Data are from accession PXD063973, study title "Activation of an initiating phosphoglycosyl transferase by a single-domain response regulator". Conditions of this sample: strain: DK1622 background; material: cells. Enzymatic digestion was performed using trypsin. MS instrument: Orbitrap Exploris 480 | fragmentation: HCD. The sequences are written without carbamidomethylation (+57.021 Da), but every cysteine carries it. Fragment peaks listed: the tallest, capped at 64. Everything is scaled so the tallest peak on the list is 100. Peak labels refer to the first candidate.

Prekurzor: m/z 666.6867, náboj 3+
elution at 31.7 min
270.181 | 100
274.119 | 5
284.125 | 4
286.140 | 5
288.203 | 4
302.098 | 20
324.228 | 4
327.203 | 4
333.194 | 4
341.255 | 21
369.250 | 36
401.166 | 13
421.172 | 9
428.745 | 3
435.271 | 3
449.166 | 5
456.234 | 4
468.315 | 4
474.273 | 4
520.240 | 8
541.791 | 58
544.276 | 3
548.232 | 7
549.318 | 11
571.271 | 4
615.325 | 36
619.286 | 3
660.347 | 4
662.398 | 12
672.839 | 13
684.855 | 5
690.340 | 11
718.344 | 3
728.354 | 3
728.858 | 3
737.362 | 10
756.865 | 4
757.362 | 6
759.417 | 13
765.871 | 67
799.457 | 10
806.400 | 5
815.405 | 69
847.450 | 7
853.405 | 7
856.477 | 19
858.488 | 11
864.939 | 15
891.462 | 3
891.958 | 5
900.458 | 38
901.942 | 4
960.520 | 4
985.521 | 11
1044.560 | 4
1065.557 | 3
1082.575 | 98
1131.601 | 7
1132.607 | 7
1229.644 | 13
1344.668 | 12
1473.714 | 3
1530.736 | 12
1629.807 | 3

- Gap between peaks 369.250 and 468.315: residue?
  Peak-to-peak difference 99.065; matches valine (V), residue mass 99.068.

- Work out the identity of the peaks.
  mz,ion
288.203,y2 +LR
435.271,y3 +F
549.318,y4 +N
662.398,y5 +L
799.457,y6 +H
856.477,y7 +G
428.745,y7²⁺
985.521,y8 +E
1082.575,y9 +P
541.791,y9²⁺
1229.644,y10 +F
615.325,y10²⁺
1344.668,y11 +D
672.839,y11²⁺
1473.714,y12 +E
737.362,y12²⁺
1530.736,y13 +G
765.871,y13²⁺
1629.807,y14 +V
815.405,y14²⁺
864.939,y15²⁺ +V
900.458,y16²⁺ +A
270.181,b3 +VVA
369.250,b4 +V
468.315,b5 +V
1065.557,y9-NH3
728.354,y12-H2O²⁺
756.865,y13-H2O²⁺
757.362,y13-NH3²⁺
806.400,y14-H2O²⁺
341.255,a4
284.125,internal PEG
286.140,internal VGE
302.098,internal GED
327.203,internal AVVG
401.166,internal VGED
449.166,internal GEDF
728.858,y12-H2O²⁺ iso1

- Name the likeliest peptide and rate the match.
  VVAVVGEDFPEGHLNFLR (almost certain)
Likely also present: SLSWVVQQAWK, 2+, precursor 666.36. Ions: y2 333.194, y5 660.347, y6 759.417, y7 858.488, y8 1044.560, y9 1131.601